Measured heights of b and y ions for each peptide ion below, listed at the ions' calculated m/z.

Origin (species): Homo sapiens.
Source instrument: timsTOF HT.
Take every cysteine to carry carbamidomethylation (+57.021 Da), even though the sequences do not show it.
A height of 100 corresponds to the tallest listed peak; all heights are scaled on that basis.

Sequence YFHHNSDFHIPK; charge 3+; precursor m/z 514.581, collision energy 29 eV
244.166/22 = y2
357.250/39 = y3
422.222/27 = y7^2
448.198/32 = b3
451.183/27 = b7^2
494.309/16 = y4
547.773/100 = y9^2
585.257/17 = b4
593.247/99 = b9^2
616.302/43 = y10^2
641.377/46 = y5
689.836/55 = y11^2
698.315/14 = b11^2
843.436/19 = y7
901.359/17 = b7
957.479/24 = y8
1048.427/35 = b8

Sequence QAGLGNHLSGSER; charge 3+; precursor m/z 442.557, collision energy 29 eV
391.194/47 = y3
448.215/55 = y4
535.247/72 = y5
648.331/61 = y6
785.390/100 = y7
956.454/42 = y9

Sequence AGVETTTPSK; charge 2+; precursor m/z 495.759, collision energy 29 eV
228.134/2 = b3
234.145/8 = y2
331.198/58 = y3
357.177/4 = b4
432.245/23 = y4
458.225/2 = b5
533.293/17 = y5
559.272/1 = b6
634.341/50 = y6
660.320/1 = b7
757.373/1 = b8
763.383/100 = y7
844.405/1 = b9
862.452/7 = y8
919.473/20 = y9

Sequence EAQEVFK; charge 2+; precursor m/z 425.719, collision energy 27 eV
294.181/45 = y2
329.146/56 = b3
393.250/100 = y3
522.292/72 = y4
650.351/98 = y5
721.388/30 = y6

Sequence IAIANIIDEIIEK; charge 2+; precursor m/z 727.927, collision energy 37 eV
276.155/26 = y2
298.213/40 = b3
369.250/21 = b4
389.239/43 = y3
483.293/34 = b5
502.324/15 = y4
596.377/25 = b6
631.366/16 = y5
709.461/19 = b7
746.393/100 = y6
824.488/11 = b8
859.477/68 = y7
953.530/15 = b9
972.561/33 = y8
1066.614/13 = b10
1086.604/20 = y9
1157.641/100 = y10
1270.725/32 = y11
1341.762/11 = y12

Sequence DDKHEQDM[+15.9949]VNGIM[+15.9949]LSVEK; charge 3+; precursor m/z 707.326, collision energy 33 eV
276.155/42 = y2
434.675/31 = b7^2
446.744/46 = y8^2
462.256/16 = y4
496.215/30 = b4
503.766/35 = y9^2
508.193/100 = b8^2
557.727/42 = b9^2
575.340/33 = y5
614.749/62 = b10^2
625.258/29 = b5
643.259/41 = b11^2
684.331/44 = y12^2
699.801/53 = b12^2
722.375/52 = y6
753.316/30 = b6
773.319/41 = b13^2
812.881/51 = y14^2
829.861/48 = b14^2
835.459/21 = y7
868.343/19 = b7
873.377/27 = b15^2
892.481/29 = y8
922.911/40 = b16^2
987.433/31 = b17^2
1006.524/29 = y9
1015.379/26 = b8
1105.592/21 = y10
1114.447/21 = b9
1228.490/26 = b10

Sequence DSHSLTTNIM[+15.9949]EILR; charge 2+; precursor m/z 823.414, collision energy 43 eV
288.203/13 = y2
340.125/76 = b3
401.287/19 = y3
427.157/100 = b4
530.330/19 = y4
540.241/65 = b5
641.289/33 = b6
677.365/33 = y5
742.337/13 = b7
790.449/6 = y6
856.380/19 = b8
904.492/23 = y7
969.464/8 = b9
1005.540/47 = y8
1106.587/56 = y9
1116.499/9 = b10
1219.672/23 = y10
1245.542/4 = b11
1306.703/20 = y11
1358.626/5 = b12
1471.710/3 = b13

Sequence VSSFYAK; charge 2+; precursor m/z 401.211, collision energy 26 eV
218.150/74 = y2
381.213/54 = y3
528.282/54 = y4
615.314/24 = y5
702.346/100 = y6

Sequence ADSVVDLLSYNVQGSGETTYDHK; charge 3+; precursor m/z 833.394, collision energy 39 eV
274.103/28 = b3
284.172/14 = y2
332.158/13 = y5^2
373.172/53 = b4
399.199/36 = y3
447.204/24 = y7^2
472.240/24 = b5
475.714/31 = y8^2
519.230/20 = y9^2
547.741/27 = y10^2
562.262/36 = y4
587.267/26 = b6
611.770/20 = y11^2
661.305/13 = y12^2
663.310/52 = y5
700.351/24 = b7
718.326/40 = y13^2
764.357/36 = y6
799.858/28 = y14^2
813.435/11 = b8
843.374/81 = y15^2
893.400/16 = y7
899.916/45 = y16^2
900.467/13 = b9
950.421/38 = y8
956.458/28 = y17^2
1013.971/58 = y18^2
1037.453/32 = y9
1063.505/100 = y19^2
1063.531/49 = b10
1094.475/74 = y10
1113.040/18 = y20^2
1156.556/11 = y21^2
1177.573/10 = b11
1214.069/10 = y22^2
1222.533/28 = y11
1276.642/10 = b12
1321.602/11 = y12
1435.645/14 = y13
1685.740/10 = y15

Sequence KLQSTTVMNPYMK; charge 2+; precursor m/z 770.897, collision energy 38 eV
278.153/100 = y2
370.245/74 = b3
441.217/58 = y3
538.269/74 = y4
558.325/46 = b5
652.312/48 = y5
758.441/67 = b7
783.353/52 = y6
882.421/78 = y7
889.481/38 = b8
983.469/83 = y8
1003.524/53 = b9
1084.517/48 = y9
1299.607/62 = y11

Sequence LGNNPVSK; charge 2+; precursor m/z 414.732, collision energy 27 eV
234.145/57 = y2
285.156/17 = b3
333.213/22 = y3
399.199/34 = b4
430.266/100 = y4
496.251/17 = b5
544.309/37 = y5
595.320/16 = b6
658.352/89 = y6
715.373/36 = y7

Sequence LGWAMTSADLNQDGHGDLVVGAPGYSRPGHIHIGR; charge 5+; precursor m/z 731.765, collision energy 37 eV
357.192/64 = b3
428.229/81 = b4
443.754/52 = y8^2
482.283/22 = y4
675.363/53 = y12^2
723.889/51 = y13^2
747.349/26 = b7
787.919/100 = y15^2
789.448/34 = y7
799.357/49 = b15^2
837.453/42 = y16^2
886.501/39 = y8
886.987/60 = y17^2
941.923/86 = b18^2
1046.498/42 = b10
1184.107/39 = y23^2

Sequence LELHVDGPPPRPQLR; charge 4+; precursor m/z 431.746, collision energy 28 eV
383.738/32 = y6^2
432.264/38 = y7^2
480.791/27 = y8^2
509.301/100 = y9^2
513.314/33 = y4
566.815/30 = y10^2
616.349/37 = y11^2
684.878/30 = y12^2
764.394/22 = b7
766.468/15 = y6
863.521/48 = y7
958.499/22 = b9